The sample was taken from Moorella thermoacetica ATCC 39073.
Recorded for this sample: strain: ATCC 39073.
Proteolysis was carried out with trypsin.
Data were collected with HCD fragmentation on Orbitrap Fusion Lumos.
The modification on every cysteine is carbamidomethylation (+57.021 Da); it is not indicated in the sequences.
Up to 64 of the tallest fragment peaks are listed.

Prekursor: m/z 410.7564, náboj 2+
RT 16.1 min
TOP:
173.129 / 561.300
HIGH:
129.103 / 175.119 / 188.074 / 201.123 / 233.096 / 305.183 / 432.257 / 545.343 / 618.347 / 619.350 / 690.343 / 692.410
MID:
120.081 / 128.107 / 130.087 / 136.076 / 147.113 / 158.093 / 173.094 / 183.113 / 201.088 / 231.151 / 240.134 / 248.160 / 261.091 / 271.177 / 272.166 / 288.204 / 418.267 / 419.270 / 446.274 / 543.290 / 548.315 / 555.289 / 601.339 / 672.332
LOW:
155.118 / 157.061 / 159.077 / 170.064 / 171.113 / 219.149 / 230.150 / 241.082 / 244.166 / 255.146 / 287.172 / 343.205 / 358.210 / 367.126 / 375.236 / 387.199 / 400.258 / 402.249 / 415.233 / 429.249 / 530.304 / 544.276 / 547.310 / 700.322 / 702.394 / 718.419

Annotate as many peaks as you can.
120.081	immonium F
158.093	y1-NH3
175.119	y1
271.177	y2-NH3
288.204	y2
358.210	b3-NH3
375.236	b3
429.249	y4-NH3
446.274	y4
545.343	y5
692.410	y6

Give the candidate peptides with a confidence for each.
KFVSAIR (almost certain, 99%)
Looks chimeric with: TVAELGTK [z=2] - y1 147.113, b2 201.123, y2 248.160, y3 305.183, y4 418.267, y5 547.310, y6 618.347